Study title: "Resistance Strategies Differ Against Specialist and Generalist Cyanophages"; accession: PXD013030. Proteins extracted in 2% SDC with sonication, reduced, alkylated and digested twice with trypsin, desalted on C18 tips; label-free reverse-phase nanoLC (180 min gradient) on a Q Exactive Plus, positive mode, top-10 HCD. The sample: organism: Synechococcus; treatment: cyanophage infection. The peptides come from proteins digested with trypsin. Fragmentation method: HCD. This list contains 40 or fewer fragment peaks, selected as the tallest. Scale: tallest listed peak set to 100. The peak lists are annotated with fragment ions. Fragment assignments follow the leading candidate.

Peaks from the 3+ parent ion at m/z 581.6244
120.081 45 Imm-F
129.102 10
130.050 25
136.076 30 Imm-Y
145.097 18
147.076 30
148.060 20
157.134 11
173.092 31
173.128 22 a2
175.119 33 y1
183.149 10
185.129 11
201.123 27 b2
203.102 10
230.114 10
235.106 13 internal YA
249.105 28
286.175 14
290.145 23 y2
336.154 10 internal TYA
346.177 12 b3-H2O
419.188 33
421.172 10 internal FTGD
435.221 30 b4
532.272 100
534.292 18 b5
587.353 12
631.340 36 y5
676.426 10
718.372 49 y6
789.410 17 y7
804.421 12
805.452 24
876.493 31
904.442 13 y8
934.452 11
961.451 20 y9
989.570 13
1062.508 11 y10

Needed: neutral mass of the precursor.
By the relation M = (m/z − 1.00728) × 3, M is 1741.851 Da.

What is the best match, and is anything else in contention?
VTYAVFTGDASILDDR, confident, 99%

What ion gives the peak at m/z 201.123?
The annotation at m/z 201.123 is b2, which stands for the first 2 residues (VT), charge 1+.